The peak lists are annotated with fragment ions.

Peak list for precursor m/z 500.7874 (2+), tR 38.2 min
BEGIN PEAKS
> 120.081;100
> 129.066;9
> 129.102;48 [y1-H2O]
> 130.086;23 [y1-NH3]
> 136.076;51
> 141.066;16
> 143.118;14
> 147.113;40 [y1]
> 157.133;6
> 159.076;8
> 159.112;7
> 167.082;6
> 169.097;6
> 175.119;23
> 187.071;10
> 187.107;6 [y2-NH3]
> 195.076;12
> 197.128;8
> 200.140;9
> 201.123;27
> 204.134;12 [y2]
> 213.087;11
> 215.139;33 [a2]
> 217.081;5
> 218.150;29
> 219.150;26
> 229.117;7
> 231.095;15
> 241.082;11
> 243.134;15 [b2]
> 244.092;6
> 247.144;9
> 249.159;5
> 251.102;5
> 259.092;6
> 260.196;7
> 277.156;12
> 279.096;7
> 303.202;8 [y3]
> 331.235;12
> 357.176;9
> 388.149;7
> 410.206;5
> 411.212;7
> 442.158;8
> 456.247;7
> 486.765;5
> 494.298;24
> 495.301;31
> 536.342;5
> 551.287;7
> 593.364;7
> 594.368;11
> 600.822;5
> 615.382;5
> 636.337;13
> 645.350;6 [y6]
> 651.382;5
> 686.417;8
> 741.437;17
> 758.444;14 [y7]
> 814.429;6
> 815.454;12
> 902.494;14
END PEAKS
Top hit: LELDQVVGK
P(correct): 99%
PTMs: none; Chemical formula: C44H77N11O15; Precursor error: +0.2 ppm; Cleavages seen: 5 of 8; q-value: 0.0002; Stretches of unproven order: L1-E2, D4-V6

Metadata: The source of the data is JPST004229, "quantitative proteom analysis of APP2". The origin of the sample is Arabidopsis thaliana. Protein digestion was performed with trypsin. Peptides were fragmented with HCD and the spectra were recorded on Orbitrap Exploris 480.